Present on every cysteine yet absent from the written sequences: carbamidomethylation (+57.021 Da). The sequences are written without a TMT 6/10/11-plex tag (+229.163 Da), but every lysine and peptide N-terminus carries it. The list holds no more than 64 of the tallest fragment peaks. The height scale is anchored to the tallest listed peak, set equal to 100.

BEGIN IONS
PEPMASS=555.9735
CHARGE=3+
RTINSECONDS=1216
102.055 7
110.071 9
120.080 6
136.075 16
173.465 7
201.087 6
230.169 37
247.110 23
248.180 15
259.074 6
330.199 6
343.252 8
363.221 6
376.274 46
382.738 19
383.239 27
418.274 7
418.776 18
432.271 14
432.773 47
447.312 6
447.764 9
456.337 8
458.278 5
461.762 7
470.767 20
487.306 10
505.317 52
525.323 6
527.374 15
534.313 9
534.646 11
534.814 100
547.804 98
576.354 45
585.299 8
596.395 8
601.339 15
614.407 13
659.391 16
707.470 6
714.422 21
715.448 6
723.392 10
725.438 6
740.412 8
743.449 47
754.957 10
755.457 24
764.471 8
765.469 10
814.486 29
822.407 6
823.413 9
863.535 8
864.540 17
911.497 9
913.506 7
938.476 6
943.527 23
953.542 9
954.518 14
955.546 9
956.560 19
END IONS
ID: ILASEAEM[Oxidation]AEK
P(correct): 99%
Molecular formula: C66[13C]8H126N14[15N]2O24S | Monoisotopic mass: 1664.9061 Da | Matched intensity: 36% | Bond coverage: 10 of 10 | Neutral mass: 1664.899 Da | Order taken from the database: none
Assigned peaks: immonium E (102.055), whole tag (230.169), b1 (343.252), y1 (376.274), b2 (456.337), y2-H2O (487.306), y2 (505.317), b3 (527.374), precursor-CH4SO^3+ (534.646), y3 (576.354), b4-H2O (596.395), b4 (614.407), y4-CH4SO (659.391), a5 (715.448), y4 (723.392), b5-H2O (725.438), b5 (743.449), b6 (814.486), b7 (943.527)

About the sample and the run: The sample comes from Thermochaetoides thermophila. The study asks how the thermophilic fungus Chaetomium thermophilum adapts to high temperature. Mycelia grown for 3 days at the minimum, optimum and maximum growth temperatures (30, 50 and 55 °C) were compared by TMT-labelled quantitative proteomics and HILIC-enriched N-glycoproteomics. Recorded for this sample: strain: CGMCC 3.17990; material: mycelium; medium: CCM medium; time: 3 days growth; temperature: 30, 50 and 55 °C mixed in one TMT set; fraction: 8. The digestion used trypsin. These are HCD spectra acquired on Q Exactive Plus.